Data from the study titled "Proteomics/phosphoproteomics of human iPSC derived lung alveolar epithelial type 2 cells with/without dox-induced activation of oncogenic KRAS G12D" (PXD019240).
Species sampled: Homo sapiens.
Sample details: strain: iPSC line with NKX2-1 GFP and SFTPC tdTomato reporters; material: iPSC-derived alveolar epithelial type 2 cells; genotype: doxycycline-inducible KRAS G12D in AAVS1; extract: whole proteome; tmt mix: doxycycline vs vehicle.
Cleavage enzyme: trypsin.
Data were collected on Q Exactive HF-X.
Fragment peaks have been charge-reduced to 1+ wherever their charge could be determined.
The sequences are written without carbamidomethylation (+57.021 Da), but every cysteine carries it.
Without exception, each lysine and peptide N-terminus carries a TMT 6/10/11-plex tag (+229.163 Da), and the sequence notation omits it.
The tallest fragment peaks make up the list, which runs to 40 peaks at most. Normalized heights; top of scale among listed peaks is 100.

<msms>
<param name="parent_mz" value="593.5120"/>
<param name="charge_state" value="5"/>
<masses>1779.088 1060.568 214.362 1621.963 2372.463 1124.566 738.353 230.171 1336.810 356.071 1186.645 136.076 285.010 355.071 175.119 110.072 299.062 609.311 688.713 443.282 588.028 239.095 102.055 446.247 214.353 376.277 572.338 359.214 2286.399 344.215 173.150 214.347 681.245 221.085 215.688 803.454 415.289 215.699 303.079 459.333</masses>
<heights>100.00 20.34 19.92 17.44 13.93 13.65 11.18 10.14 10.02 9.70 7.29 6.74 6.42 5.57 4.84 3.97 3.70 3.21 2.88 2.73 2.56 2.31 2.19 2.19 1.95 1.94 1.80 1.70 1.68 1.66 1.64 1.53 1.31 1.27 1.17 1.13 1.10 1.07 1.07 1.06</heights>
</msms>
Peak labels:
E immonium	102.055
H immonium	110.072
Y immonium	136.076
y1	175.119
tag ion	230.171
b1	359.214
b2	446.247
b3	609.311
b4	738.353
b10-18^2	803.454
y9-64	1060.568
y9	1124.566
Best hit: ESYEVSLTQKTDPSVRPM(ox)HER
Match confidence: good, 90%
Modifications: oxidation on M18 | Formula: C121[13C]8H209N33[15N]2O42S | Calculated monoisotopic mass: 2962.5224 Da | Error: +0.4 ppm | Bonds covered: 6 of 20 | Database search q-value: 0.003 | Protein: OCIA domain-containing protein 1 (OCIAD1, Q9NX40) | Location: 208-228 | Observed mass: 2962.524 Da